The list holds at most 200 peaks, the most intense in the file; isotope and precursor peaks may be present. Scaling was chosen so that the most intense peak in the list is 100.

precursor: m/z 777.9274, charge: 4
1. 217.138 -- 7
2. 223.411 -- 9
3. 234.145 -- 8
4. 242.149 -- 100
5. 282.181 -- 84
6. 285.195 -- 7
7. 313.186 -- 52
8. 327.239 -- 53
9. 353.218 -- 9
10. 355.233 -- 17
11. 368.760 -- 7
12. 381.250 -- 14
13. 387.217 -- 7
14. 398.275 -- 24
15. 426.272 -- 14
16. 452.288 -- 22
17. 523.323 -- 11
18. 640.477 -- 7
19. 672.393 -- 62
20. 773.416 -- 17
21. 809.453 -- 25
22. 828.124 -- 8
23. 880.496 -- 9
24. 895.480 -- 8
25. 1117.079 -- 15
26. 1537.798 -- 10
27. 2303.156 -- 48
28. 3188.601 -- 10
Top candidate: ALGIAPLAVAGSSLGGHVAC[+57.0215]ELAIAHPEIVSK
Assignment confidence: probable
Formula: C138H230N38O41S | Mass error: +0.1 ppm | Matched intensity: 79% | Bond coverage: 10 of 31 | Taxon: Nitrososphaera viennensis | Neutral mass: 3107.680 Da
Peak identities:
234.145	y_2
242.149	b_3
282.181	internal IAP
327.239	a_4
353.218	internal APLA
355.233	b_4
381.250	internal PLAV
398.275	a_5
426.272	b_5
452.288	internal PLAVA
523.323	b_6
672.393	y_6
773.416	precursor-H2O⁴⁺
809.453	y_7
880.496	y_8
1537.798	y_14
2303.156	y_23

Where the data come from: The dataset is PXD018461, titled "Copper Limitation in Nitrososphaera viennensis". The sample was obtained from Nitrososphaera viennensis EN76. Conditions of this sample: strain: EN76; material: cells; treatment: copper limitation (TETA chelator); time: 13 days; extract: TRIzol protein extract. Proteolytic enzyme: trypsin. Recorded on Q Exactive Plus. Fragment peaks have been charge-reduced to 1+ wherever their charge could be determined.